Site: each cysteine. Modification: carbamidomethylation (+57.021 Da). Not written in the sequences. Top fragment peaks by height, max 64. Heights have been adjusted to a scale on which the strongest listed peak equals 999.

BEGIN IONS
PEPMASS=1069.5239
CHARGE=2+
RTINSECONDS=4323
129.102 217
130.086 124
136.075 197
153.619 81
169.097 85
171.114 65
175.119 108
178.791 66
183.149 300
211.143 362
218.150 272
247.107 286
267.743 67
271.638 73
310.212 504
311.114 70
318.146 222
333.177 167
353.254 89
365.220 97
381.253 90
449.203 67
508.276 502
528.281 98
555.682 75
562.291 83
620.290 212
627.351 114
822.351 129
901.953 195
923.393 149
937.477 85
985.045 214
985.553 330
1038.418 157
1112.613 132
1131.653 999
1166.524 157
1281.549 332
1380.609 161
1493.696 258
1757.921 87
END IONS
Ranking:
1. YTAPLVLVDKDTSDATDN(deam)AK - 0.99
Elemental formula: C92H148N22O36; Precursor neutral mass: 2137.033 Da; Order taken from the database: Y1-T2, P4-V6, S13-D14, A15-D17, A19-K20
Assigned peaks:
  129.102 y1-H2O
  130.086 y1-NH3
  136.075 immonium Y
  169.097 internal AP
  183.149 internal PL-CO
  211.143 internal PL
  218.150 y2
  247.107 b2-H2O
  310.212 internal PLV
  318.146 b3-H2O
  333.177 y3
  528.281 b5-H2O
  620.290 y6
  627.351 b6-H2O
  822.351 y8
  901.953 y17^2
  923.393 y9
  937.477 y18^2
  1038.418 y10
  1166.524 y11
  1281.549 y12
  1380.609 y13
  1493.696 y14

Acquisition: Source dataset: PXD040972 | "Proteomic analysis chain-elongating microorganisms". Conditions of this sample: organism: Clostridium kluyveri-dominated enrichment culture; material: cell pellet; medium: mineral medium. Digestion was done with trypsin. Measured on Q Exactive (HCD).